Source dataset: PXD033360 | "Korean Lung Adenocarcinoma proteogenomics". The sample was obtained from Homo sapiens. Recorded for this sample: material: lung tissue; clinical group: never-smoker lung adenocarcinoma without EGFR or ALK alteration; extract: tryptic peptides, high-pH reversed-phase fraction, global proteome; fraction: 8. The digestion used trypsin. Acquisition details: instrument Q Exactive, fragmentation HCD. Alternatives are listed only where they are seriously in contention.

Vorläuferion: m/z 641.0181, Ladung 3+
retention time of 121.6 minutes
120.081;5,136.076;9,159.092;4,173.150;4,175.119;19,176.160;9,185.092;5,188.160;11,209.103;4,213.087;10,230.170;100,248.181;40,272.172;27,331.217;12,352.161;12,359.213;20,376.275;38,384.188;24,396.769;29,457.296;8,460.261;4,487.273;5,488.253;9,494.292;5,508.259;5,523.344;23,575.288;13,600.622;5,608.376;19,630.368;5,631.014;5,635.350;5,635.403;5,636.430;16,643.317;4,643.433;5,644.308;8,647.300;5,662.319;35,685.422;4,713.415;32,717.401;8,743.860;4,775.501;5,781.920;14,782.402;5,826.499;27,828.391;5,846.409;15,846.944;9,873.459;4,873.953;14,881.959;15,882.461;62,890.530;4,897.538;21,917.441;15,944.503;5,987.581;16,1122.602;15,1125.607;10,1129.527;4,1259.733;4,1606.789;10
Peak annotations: 376.275 [y1], 523.344 [y2], 636.430 [y3], 396.769 [y4^2], 1259.733 [y9], 630.368 [y9^2], 717.401 [y11^2], 781.920 [y12^2], 359.213 [b1], 488.253 [b2], 575.288 [b3], 662.319 [b4], 846.409 [b6], 917.441 [b7], 1129.527 [b9], 643.317 [b10^2], 775.501 [y4-17], 890.530 [y5-17], 987.581 [y6-17], 494.292 [y6-17^2], 644.308 [b4-18], 828.391 [b6-18], 331.217 [a1], 460.261 [a2], 635.350 [p-17^3], 120.081 [F immonium], 230.170 [cleaved tag]
Match: (tmt)-EESSPSAPDRLFK(tmt) 0.99
Chemical formula: C79[13C]8H139N19[15N]2O27
Theoretical neutral mass: 1920.0358 Da
Mass error: -1.8 ppm
Bond coverage: 10 of 12
Organism: Homo sapiens